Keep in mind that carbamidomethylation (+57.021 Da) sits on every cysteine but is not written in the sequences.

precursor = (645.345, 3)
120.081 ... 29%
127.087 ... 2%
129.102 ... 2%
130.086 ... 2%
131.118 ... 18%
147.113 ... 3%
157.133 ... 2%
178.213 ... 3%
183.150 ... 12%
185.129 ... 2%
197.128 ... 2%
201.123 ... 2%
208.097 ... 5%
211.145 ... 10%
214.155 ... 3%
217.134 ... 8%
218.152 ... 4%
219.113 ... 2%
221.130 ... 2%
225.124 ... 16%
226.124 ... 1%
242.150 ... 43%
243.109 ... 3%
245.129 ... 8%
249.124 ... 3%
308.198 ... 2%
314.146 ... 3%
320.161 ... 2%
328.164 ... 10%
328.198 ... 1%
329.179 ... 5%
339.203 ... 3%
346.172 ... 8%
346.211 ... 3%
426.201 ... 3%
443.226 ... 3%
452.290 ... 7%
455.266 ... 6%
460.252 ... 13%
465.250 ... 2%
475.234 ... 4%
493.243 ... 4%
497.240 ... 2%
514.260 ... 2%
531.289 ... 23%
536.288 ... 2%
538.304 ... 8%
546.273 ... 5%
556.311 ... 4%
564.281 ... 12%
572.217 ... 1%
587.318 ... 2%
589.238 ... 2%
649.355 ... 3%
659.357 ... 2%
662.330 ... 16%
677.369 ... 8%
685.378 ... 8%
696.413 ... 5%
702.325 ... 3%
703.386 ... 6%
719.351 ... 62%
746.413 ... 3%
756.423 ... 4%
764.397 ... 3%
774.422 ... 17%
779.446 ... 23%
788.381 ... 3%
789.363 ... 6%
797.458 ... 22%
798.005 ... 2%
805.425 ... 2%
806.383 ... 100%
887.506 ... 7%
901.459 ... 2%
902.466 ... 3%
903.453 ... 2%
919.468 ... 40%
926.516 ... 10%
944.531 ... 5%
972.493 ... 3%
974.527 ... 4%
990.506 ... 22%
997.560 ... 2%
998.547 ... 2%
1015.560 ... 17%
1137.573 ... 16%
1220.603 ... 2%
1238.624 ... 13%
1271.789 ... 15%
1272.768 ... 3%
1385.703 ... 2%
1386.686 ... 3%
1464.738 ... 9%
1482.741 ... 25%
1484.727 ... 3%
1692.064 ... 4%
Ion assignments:
147.11 → y1
218.15 → y2
346.21 → y3
460.25 → y4
531.29 → y5
662.33 → y6
719.35 → y7
806.38 → y8
919.47 → y9
990.51 → y10
1137.57 → y11
1238.62 → y12
1385.70 → y13
1482.74 → y14
242.15 → b2
339.20 → b3
452.29 → b4
696.41 → b6
797.46 → b7
944.53 → b8
1015.56 → b9
129.10 → y1-H2O
130.09 → y1-NH3
201.12 → y2-NH3
328.20 → y3-H2O
329.18 → y3-NH3
443.23 → y4-NH3
514.26 → y5-NH3
702.33 → y7-NH3
788.38 → y8-H2O
789.36 → y8-NH3
901.46 → y9-H2O
972.49 → y10-H2O
1220.60 → y12-H2O
1464.74 → y14-H2O
902.47 → y17-NH3²⁺
225.12 → b2-NH3
779.45 → b7-H2O
926.52 → b8-H2O
997.56 → b9-H2O
214.16 → a2
157.13 → internal AL-CO
183.15 → internal PL-CO
185.13 → internal AL
211.15 → internal PL
217.13 → internal PF-CO
219.11 → internal FA
221.13 → internal FT-CO
243.11 → internal NQ
245.13 → internal PF
249.12 → internal FT
308.20 → internal PLP
314.15 → internal ANQ
320.16 → internal TFA
455.27 → internal PLPF
493.24 → internal PFTF
556.31 → internal PLPFT
564.28 → internal PFTFA
677.37 → internal PFTFAL
703.39 → internal PLPFTF
120.08 → Imm-F
Leading candidate: LQPLPFTFALSGMANQAK
Match confidence: very high
Next best: -
Molecular formula: C89H140N22O24S
Calculated mass: 1933.0132 Da
Matched intensity: 80%
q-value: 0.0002
Observed mass: 1933.013 Da
Residues the ladder does not order: L1-Q2

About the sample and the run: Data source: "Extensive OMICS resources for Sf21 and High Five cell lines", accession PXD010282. Species listed for the study: Spodoptera frugiperda and Trichoplusia ni. Recorded for this sample: strain: High Five; material: cells; extract: tryptic peptides, high pH reversed-phase prefractionated; method: MaxQuant Andromeda peak list, HCD FTMS. The protease used was trypsin. Note that fragments of known charge are reported as if singly charged.